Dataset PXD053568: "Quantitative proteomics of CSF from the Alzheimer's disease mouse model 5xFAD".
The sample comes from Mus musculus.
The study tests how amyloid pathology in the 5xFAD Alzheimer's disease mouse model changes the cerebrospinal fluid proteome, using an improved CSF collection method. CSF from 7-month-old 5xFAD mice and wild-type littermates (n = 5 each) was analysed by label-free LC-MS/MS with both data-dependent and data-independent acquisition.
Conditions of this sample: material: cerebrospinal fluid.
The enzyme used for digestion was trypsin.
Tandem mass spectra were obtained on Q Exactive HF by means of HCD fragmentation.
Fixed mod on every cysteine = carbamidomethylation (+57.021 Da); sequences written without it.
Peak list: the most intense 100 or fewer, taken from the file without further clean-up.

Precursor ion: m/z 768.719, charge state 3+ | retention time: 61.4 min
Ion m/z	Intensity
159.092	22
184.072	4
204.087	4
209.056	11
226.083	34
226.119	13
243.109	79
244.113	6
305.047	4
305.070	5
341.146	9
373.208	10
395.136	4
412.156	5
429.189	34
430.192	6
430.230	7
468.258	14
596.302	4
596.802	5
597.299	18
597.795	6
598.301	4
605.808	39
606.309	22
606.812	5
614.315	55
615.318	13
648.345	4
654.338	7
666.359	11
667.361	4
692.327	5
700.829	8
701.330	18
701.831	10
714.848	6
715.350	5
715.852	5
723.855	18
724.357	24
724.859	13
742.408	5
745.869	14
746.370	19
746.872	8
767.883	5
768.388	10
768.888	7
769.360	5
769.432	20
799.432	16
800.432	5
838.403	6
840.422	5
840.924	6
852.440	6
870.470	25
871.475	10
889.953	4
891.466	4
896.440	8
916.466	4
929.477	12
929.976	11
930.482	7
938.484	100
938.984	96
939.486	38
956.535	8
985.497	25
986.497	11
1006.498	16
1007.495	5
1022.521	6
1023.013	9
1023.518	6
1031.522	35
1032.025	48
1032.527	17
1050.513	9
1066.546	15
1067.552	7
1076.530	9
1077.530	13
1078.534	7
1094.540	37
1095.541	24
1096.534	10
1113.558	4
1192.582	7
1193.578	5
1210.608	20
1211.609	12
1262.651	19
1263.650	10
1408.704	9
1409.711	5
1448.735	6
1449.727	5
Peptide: NQWPVRDPTPQDAGKPSGPGSI
Reliability: 99%
Not ruled out: none close
Mods: none
Molecular formula: C100H154N30O33
Explained intensity: 73%
Bond coverage: 14 of 21
From protein: A disintegrin and metalloproteinase with thrombospondin motifs 1 (Adamts1, P97857)
Observed mass: 2303.135 Da
Cleavage: one end was not made by the enzyme
Order taken from the database: N1-Q2, R6-D7, P8-T9, P16-S17, P19-I22
Labelled peaks: {"373.208": "y4", "430.230": "y5", "614.315": "y7", "742.408": "y8", "799.432": "y9", "870.470": "y10", "985.497": "y11", "1113.558": "y12", "1210.608": "y13", "605.808": "y13^2", "1408.704": "y15", "840.422": "y17^2", "889.953": "y18^2", "938.484": "y19^2", "1031.522": "y20^2", "243.109": "b2", "429.189": "b3", "896.440": "b7", "1094.540": "b9", "596.302": "b10^2", "596.802": "y13-H2O^2", "597.299": "y13-NH3^2", "929.477": "y19-H2O^2", "1022.521": "y20-H2O^2", "1023.013": "y20-NH3^2", "226.083": "b2-NH3", "1076.530": "b9-H2O", "1066.546": "a9", "226.119": "int PQ", "341.146": "int PQD", "468.258": "int PVRD", "666.359": "int PVRDPT", "159.092": "immonium W", "244.113": "b2+i", "430.192": "b3+i", "597.795": "y13-NH3^2+i", "598.301": "y13-NH3^2+2i", "606.309": "y13^2+i", "606.812": "y13^2+2i", "615.318": "y7+i", "667.361": "int PVRDPT+i", "800.432": "y9+i", "840.924": "y17^2+i", "871.475": "y10+i", "929.976": "y19-H2O^2+i", "930.482": "y19-H2O^2+2i", "938.984": "y19^2+i", "939.486": "y19^2+2i", "986.497": "y11+i", "1023.518": "y20-NH3^2+i", "1032.025": "y20^2+i", "1032.527": "y20^2+2i", "1067.552": "a9+i", "1095.541": "b9+i", "1211.609": "y13+i", "1409.711": "y15+i"}